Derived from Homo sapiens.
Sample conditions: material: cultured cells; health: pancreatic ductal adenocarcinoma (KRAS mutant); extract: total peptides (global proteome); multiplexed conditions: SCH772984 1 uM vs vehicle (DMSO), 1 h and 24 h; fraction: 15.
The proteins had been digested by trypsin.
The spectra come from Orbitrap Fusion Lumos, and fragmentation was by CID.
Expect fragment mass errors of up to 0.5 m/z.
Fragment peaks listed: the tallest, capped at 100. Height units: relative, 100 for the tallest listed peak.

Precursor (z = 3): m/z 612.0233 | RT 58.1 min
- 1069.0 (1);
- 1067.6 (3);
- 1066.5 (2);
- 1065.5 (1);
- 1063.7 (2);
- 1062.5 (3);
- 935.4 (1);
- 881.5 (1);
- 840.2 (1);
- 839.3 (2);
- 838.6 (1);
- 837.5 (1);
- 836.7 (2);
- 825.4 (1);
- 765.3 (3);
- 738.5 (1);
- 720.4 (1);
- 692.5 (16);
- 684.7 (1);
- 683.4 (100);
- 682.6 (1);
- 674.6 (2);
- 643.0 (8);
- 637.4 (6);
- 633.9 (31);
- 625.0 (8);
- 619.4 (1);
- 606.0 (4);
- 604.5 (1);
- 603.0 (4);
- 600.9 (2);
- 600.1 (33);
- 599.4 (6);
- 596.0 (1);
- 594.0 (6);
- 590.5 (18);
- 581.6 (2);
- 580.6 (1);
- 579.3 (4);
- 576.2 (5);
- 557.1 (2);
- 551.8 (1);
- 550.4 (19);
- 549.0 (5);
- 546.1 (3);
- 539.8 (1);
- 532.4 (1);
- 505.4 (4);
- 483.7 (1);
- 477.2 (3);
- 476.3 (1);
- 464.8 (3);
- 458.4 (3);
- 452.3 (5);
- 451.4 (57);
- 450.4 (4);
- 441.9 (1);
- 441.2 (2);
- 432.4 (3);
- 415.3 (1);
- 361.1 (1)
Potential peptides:
* [TMTpro]-TVAASFQSTSVK[TMTpro]	99%
PTMs: a TMTpro tag on the N-terminus and a TMTpro tag on K12; Formula: C69[13C]14H138N16[15N]4O25; Matched intensity: 67%; Backbone bonds with an ion: 5 of 11; From protein: LIM domain and actin-binding protein 1 (LIMA1, Q9UHB6); Protein positions: 592-603; Observed mass: 1833.048 Da; Order not fixed by the main ion series: T1-V2, A3-S8
Peak identities: 451.4 = y1, 550.4 = y2, 637.4 = y3, 505.4 = b2, 549.0 = b8 2+, 599.4 = b9 2+, 643.0 = b10 2+, 692.5 = b11 2+, 432.4 = b6-H2O 2+, 590.5 = b9-H2O 2+, 633.9 = b10-H2O 2+, 683.4 = b11-H2O 2+, 452.3 = y1 isotope